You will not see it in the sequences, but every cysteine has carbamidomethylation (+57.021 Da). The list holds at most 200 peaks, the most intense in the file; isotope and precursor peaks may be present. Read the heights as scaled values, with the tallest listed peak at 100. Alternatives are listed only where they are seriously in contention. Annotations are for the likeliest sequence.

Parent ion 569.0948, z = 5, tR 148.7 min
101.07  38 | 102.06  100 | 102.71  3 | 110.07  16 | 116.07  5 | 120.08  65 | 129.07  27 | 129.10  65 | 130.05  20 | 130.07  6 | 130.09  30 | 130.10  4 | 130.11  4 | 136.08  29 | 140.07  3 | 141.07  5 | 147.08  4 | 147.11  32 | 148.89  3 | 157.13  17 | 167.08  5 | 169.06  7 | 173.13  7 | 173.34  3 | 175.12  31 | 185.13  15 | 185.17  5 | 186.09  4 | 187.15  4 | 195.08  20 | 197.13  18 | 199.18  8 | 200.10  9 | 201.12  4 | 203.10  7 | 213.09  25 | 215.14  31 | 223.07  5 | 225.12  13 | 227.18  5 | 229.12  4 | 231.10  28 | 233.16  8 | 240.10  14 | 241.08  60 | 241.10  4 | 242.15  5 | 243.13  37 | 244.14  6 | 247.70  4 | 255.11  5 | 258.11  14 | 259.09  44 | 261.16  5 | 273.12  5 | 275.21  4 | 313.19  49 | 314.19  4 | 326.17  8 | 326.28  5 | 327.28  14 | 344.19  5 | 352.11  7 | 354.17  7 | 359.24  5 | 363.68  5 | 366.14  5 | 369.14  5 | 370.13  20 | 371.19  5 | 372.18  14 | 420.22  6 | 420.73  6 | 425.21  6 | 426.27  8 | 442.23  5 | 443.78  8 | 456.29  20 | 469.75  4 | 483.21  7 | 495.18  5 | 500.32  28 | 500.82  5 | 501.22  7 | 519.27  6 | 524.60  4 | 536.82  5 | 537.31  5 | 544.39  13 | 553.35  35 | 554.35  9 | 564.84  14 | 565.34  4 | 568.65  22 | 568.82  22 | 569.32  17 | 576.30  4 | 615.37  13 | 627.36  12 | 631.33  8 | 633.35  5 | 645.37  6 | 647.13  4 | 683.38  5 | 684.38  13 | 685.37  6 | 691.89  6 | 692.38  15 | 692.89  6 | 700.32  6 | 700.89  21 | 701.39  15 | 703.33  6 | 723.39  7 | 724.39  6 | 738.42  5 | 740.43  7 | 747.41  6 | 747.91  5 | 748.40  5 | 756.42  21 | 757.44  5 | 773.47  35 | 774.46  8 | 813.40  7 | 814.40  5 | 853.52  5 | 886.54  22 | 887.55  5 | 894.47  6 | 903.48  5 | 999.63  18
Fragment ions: 147.11 (y(1) +K) | 275.21 (y(2) +K) | 544.39 (y(4) +RL) | 773.47 (y(6) +ND) | 886.54 (y(7) +I) | 443.78 (y(7)^2) | 999.63 (y(8) +L) | 500.32 (y(8)^2) | 564.84 (y(9)^2 +E) | 615.37 (y(10)^2 +T) | 700.89 (y(12)^2 +GN) | 185.13 (b(2) +IA) | 313.19 (b(3) +Q) | 426.27 (b(4) +L) | 813.40 (b(7) +EEE) | 129.10 (y(1)-H2O) | 130.09 (y(1)-NH3) | 691.89 (y(12)-H2O^2) | 692.38 (y(12)-NH3^2) | 537.31 (b(5)-H2O) | 157.13 (a(2)) | 255.11 (int(GNT-H2O)) | 273.12 (int(GNT)) | 354.17 (int(LEE-H2O)) | 371.19 (int(QLE)) | 372.18 (int(LEE)) | 442.23 (int(AQLE)) | 501.22 (int(LEEE)) | 101.07 (immonium Q) | 102.06 (immonium E) | 314.19 (b(3) M+1) | 500.82 (y(8)^2 M+1) | 565.34 (y(9)^2 M+1) | 701.39 (y(12)^2 M+1) | 814.40 (b(7) M+1) | 887.55 (y(7) M+1)
What it could be: {"IAQLEEELEEEQGNTELINDRLKK": "99%"}
Calculated mass: 2840.4403 Da; Mass error: -1.0 ppm; Bonds covered: 13 of 23; Observed mass: 2840.438 Da

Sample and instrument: The sample comes from Homo sapiens. The sample: material: peripheral blood mononuclear cells; treatment: inflammatory stimulation; extract: cytoplasmic protein fraction; method: Q Exactive, shotgun LC-MS/MS. The protease here was trypsin. Precursor fragmentation: HCD.